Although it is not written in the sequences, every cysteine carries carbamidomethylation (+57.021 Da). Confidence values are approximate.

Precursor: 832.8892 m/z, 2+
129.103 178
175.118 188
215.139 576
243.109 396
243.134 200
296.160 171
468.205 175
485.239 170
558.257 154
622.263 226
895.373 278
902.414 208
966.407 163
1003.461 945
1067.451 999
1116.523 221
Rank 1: ELAGNITASWGDQM(ox)R
How sure: 0.99
Elemental formula: C69H109N21O25S | Monoisotopic mass: 1663.7624 Da | Precursor error: +0.9 ppm | Intensity explained: 89%
Matched peaks: 175.118 [y1], 622.263 [y5], 895.373 [y7], 966.407 [y8], 1067.451 [y9], 243.134 [b2], 485.239 [b5], 902.414 [y8-CH4SO], 1003.461 [y9-CH4SO], 296.160 [b3-H2O], 468.205 [b5-NH3], 215.139 [a2], 243.109 [internal AGN]

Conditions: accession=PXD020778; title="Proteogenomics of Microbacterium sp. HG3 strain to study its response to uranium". Species: Microbacterium sp. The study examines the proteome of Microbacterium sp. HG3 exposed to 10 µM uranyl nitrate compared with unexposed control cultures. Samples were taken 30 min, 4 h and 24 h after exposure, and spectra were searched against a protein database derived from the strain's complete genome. Recorded for this sample: strain: HG3. Peptides were generated by digestion with trypsin. Data acquired on Q Exactive HF.